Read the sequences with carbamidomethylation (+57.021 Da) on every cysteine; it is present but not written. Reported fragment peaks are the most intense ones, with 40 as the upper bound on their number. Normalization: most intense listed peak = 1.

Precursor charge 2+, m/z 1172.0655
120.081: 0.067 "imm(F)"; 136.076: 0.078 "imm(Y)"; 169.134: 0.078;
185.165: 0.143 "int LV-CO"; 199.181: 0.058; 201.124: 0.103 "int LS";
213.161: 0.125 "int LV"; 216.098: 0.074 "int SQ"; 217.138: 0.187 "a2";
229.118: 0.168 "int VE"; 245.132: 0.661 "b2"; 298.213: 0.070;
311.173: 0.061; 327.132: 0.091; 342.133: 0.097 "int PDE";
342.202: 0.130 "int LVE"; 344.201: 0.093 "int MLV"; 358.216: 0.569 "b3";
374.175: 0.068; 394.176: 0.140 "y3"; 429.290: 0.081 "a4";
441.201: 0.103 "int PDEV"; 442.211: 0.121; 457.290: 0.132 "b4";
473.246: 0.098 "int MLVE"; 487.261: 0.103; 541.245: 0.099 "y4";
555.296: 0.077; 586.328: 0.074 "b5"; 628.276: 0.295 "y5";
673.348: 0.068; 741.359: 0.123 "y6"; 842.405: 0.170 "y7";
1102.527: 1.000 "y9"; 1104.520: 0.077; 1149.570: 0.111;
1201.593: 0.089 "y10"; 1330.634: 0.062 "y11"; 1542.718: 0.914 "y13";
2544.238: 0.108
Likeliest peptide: LMLVESQPDEVPYTLSFSCK
Confidence: secure
Explained intensity: 84%
Bond coverage: 13 of 19
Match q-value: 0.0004
Protein match: Calpain-like cysteine peptidase, putative cysteine peptidase, Clan CA, family C2, putative (TB927.1.2100, Q4GZ11)
Neutral mass: 2342.116 Da
Residues whose order the peaks leave open: L1-M2, S6-Q7, P8-D9, P12-Y13, S18-K20

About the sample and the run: Sample organism: Trypanosoma brucei. Sample conditions: material: cells; time: bloodstream form. Digestion protease: trypsin. Data acquired on Q Exactive. The software merged each recognised isotope cluster into one peak at charge 1.